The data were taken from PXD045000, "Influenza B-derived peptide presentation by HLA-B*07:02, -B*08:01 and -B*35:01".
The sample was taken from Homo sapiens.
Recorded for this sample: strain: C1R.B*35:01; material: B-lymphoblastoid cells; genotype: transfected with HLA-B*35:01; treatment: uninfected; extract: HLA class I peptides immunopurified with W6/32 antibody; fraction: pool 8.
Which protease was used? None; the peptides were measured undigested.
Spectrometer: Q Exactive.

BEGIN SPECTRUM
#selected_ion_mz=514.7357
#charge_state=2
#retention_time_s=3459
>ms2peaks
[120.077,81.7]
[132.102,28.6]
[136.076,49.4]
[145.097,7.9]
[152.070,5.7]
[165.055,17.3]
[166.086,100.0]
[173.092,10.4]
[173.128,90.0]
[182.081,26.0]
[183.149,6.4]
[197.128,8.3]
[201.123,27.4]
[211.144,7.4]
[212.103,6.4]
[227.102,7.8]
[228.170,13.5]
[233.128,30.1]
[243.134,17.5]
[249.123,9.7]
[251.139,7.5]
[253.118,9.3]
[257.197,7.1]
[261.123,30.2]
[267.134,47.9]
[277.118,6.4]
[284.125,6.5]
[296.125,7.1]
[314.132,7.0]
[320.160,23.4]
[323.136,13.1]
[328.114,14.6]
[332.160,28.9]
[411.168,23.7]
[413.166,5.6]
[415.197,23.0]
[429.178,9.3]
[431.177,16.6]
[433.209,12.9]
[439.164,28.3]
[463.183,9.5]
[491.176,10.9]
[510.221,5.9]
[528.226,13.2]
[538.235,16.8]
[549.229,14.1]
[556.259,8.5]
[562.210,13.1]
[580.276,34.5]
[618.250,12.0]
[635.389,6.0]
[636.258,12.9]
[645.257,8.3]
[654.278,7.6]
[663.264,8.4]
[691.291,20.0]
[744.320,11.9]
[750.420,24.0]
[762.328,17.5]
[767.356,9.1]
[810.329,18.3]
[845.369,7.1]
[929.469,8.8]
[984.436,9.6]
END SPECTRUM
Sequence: TVDDPYATF
Match probability: 99%
Modifications: none; Elemental formula: C47H65N9O17; Theoretical neutral mass: 1027.4498 Da; Error: +6.8 ppm; Bonds covered: 6 of 8; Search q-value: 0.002; Residues the ladder does not order: T1-V2
Fragment ions: 136.076 (immonium Y); 145.097 (int. AT-CO); 166.086 (y(1)); 173.092 (int. AT); 173.128 (a(2)); 201.123 (b(2)); 233.128 (int. PY-CO); 249.123 (y(2)-H2O); 261.123 (int. PY); 267.134 (y(2)); 320.160 (y(3)-H2O); 328.114 (int. DDP); 332.160 (int. PYA); 413.166 (b(4)-H2O); 431.177 (b(4)); 433.209 (int. PYAT); 491.176 (int. DDPY); 510.221 (b(5)-H2O); 528.226 (b(5)); 580.276 (y(5)-H2O); 691.291 (b(6)); 744.320 (b(7)-H2O); 762.328 (b(7)); 810.329 (y(7)-H2O); 845.369 (b(8)-H2O)